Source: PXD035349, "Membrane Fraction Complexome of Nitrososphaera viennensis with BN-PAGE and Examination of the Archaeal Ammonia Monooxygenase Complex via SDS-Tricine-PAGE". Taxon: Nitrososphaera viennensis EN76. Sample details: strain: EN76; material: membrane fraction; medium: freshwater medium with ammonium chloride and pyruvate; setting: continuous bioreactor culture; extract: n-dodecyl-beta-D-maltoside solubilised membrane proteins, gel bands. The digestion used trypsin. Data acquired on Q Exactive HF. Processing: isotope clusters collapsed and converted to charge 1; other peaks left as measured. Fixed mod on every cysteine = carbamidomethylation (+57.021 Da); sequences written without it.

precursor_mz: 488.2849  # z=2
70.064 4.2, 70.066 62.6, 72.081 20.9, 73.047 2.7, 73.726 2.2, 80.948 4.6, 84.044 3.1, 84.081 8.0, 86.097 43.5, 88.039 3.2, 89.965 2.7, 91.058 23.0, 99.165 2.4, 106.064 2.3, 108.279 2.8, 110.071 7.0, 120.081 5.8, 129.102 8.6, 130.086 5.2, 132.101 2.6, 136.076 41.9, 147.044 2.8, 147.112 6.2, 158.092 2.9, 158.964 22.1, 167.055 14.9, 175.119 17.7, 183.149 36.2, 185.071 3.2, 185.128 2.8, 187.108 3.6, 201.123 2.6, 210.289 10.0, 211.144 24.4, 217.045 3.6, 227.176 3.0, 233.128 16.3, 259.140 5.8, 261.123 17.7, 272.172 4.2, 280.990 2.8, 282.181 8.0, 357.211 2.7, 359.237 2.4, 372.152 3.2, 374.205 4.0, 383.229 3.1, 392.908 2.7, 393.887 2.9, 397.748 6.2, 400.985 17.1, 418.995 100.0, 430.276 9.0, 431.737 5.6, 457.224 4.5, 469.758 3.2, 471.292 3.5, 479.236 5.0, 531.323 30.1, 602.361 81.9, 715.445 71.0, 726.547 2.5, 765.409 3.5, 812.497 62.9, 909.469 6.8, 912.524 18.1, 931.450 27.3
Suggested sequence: YPLATALAR (0.99)
Chemical formula: C45H74N12O12; Theoretical neutral mass: 974.5549 Da; Cleavages seen: 7 of 8; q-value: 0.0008; Protein match: Argininosuccinate synthase (argG, A0A060HL48); Organism: Nitrososphaera viennensis; Measured neutral mass: 974.555 Da
Ions assigned: 602.361 y6, 715.445 y7, 812.497 y8, 70.066 imm. P, 86.097 imm. L/I, 136.076 imm. Y, 183.149 int PL-CO, 531.323 y5, 211.144 int PL, 261.123 b2, 175.119 y1, 233.128 a2, 430.276 y4, 282.181 int PLA, 397.748 y8-H2O^2, 374.205 b3, 383.229 int PLAT, 158.092 y1-NH3, 185.128 int LA, 357.211 int LATA, 359.237 y3